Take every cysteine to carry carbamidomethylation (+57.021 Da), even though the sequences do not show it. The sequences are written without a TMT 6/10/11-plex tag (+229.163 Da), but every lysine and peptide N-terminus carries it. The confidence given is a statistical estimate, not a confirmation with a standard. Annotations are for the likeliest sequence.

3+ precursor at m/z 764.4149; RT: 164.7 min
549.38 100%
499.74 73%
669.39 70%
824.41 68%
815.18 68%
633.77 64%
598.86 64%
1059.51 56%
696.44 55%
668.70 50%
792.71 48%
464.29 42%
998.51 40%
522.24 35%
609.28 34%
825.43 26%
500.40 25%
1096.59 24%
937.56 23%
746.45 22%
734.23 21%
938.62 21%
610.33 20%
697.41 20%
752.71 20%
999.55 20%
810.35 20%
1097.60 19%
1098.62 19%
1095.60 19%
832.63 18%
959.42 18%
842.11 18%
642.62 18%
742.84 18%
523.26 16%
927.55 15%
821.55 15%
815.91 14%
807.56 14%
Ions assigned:
522.24	y4
609.28	y5 +S
696.44	y6 +S
824.41	y7 +Q
937.56	y8 +L
1095.60	y10 +SA
927.55	b6
998.51	b7 +A
598.86	b9++ +VV
642.62	b10++ +S
842.11	b14++
1059.51	b18++
746.45	b5-H2O
523.26	y4 13C
697.41	y6 13C
825.43	y7 13C
999.55	b7 13C
Potential peptides:
1. NFSSVYAVVSALQSSPIHR (99%)
Chemical formula: C100[13C]4H164N27[15N]O30 | Theoretical neutral mass: 2290.2273 Da | Matched intensity: 41% | Bonds covered: 10 of 18 | Source protein: Ral guanine nucleotide dissociation stimulator-like 2 (RGL2, O15211) | Species: Homo sapiens

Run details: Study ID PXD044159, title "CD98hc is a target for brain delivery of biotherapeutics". Material from Homo sapiens was analysed. Protease: trypsin. Acquisition details: instrument Orbitrap Fusion, fragmentation CID. Fragment tolerance: 0.5 m/z.